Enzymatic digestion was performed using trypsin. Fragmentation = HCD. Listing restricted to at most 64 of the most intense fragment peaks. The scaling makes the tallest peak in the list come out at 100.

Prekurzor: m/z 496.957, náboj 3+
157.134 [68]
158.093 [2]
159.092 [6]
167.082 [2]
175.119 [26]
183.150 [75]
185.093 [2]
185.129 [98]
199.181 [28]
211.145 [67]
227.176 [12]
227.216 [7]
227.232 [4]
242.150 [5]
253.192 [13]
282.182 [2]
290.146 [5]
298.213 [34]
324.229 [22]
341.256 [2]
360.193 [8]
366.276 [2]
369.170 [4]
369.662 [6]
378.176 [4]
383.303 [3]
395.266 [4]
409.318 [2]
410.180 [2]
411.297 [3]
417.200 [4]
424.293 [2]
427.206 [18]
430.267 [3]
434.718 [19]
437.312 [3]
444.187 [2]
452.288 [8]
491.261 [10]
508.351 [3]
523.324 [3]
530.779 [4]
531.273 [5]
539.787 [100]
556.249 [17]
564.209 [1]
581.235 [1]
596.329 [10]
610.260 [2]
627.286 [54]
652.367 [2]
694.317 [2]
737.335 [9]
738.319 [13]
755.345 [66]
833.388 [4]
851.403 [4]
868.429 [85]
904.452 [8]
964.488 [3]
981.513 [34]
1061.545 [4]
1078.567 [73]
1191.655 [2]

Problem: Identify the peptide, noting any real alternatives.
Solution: IALLPLLQAEHDR
Match probability: 0.99

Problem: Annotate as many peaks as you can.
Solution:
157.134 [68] [a2]
158.093 [2] [y1-NH3]
159.092 [6] [none]
167.082 [2] [none]
175.119 [26] [y1]
183.150 [75] [internal LP-CO]
185.093 [2] [none]
185.129 [98] [b2]
199.181 [28] [internal LL-CO]
211.145 [67] [internal LP]
227.176 [12] [internal LL]
227.216 [7] [none]
227.232 [4] [none]
242.150 [5] [internal LQ]
253.192 [13] [none]
282.182 [2] [none]
290.146 [5] [y2]
298.213 [34] [b3]
324.229 [22] [internal LLP]
341.256 [2] [none]
360.193 [8] [none]
366.276 [2] [none]
369.170 [4] [y6-H2O++]
369.662 [6] [y6-NH3++]
378.176 [4] [y6++]
383.303 [3] [a4]
395.266 [4] [internal ALLP]
409.318 [2] [none]
410.180 [2] [y3-NH3]
411.297 [3] [b4]
417.200 [4] [none]
424.293 [2] [none]
427.206 [18] [y3]
430.267 [3] [none]
434.718 [19] [y7++]
437.312 [3] [internal LLPL]
444.187 [2] [none]
452.288 [8] [internal PLLQ]
491.261 [10] [y8++]
508.351 [3] [b5]
523.324 [3] [internal PLLQA]
530.779 [4] [y9-H2O++]
531.273 [5] [y9-NH3++]
539.787 [100] [y9++]
556.249 [17] [y4]
564.209 [1] [none]
581.235 [1] [none]
596.329 [10] [y10++]
610.260 [2] [y5-NH3]
627.286 [54] [y5]
652.367 [2] [internal PLLQAE]
694.317 [2] [none]
737.335 [9] [y6-H2O]
738.319 [13] [y6-NH3]
755.345 [66] [y6]
833.388 [4] [none]
851.403 [4] [y7-NH3]
868.429 [85] [y7]
904.452 [8] [none]
964.488 [3] [y8-NH3]
981.513 [34] [y8]
1061.545 [4] [y9-NH3]
1078.567 [73] [y9]
1191.655 [2] [y10]